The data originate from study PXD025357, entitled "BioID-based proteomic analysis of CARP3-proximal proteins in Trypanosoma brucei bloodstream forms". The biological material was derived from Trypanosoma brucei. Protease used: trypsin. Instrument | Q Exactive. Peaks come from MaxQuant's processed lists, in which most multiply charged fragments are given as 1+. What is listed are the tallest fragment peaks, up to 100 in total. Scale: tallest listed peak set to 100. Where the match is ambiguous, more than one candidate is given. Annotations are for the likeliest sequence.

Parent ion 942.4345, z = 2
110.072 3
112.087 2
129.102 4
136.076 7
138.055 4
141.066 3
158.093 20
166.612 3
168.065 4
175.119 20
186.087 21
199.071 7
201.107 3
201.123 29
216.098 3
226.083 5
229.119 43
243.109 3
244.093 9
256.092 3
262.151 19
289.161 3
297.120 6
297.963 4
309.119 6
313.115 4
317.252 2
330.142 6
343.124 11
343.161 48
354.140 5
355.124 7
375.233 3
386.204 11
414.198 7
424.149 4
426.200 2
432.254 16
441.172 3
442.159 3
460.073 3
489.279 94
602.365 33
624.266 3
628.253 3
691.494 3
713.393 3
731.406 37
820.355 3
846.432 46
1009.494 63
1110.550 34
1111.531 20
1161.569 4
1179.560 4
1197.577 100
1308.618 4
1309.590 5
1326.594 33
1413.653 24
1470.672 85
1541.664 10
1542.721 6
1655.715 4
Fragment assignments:
ion	m/z
y1+ +R	175.119
y2+ +S	262.151
y3+ +L	375.233
y4+ +G	432.254
y5+ +G	489.279
y6+ +I	602.365
y7+ +E	731.406
y8+ +D	846.432
y9+ +Y	1009.494
y10+ +T	1110.550
y11+ +S	1197.577
y13+ +SE	1413.653
y14+ +G	1470.672
b2+ +VE	229.119
b3+ +N	343.161
b4+ +A	414.198
y1-NH3+	158.093
y7-H2O+	713.393
y11-H2O+	1179.560
y12-H2O+	1308.618
y12-NH3+	1309.590
a2+	201.123
a4+	386.204
NA internal	186.087
AGS internal	216.098
EN-H2O internal	226.083
NAG internal	243.109
EN internal	244.093
NAGS internal	330.142
imm R-NH3	112.087
imm Y	136.076
Best hit: VENAGSESTYDEIGGLSR, probability 0.99
Modifications: none
Monoisotopic mass: 1882.8545 Da
Precursor error: -0.0 ppm
Share of listed intensity explained: 81%
Bond coverage: 15 of 17
Species: Trypanosoma brucei
Observed mass: 1882.854 Da
Order taken from the database: V1-E2, S6-E7